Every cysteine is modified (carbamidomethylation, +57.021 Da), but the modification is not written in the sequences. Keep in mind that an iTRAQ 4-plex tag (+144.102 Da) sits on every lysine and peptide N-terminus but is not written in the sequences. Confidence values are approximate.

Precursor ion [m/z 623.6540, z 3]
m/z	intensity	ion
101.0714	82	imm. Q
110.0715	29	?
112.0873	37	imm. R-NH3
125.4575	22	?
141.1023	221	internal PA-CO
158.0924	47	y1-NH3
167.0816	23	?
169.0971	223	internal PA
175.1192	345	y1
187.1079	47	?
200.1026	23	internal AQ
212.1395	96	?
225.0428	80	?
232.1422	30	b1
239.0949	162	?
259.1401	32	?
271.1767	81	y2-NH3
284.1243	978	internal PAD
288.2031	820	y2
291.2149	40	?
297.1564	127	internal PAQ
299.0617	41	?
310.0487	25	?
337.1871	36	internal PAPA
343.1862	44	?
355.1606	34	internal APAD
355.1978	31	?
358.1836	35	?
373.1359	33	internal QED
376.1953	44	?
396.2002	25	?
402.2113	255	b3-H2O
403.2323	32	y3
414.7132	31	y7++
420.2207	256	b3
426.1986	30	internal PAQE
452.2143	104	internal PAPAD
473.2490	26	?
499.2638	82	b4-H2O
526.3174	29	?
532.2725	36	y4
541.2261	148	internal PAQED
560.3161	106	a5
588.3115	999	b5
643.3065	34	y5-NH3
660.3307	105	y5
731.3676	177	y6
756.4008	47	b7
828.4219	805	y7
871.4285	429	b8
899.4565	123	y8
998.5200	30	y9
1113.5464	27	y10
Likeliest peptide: STSPAPADVAPAQEDLR
Confidence in the match: 99%
Mods: only the fixed ones
Molecular formula: C76[13C]3H129N22[15N]O29
Precursor error: +0.2 ppm
Matched intensity: 89%
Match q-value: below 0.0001
Organism: Mus musculus
Neutral mass: 1867.940 Da

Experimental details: organism=Mus musculus. Protein digestion was performed with trypsin. Acquired on Q Exactive.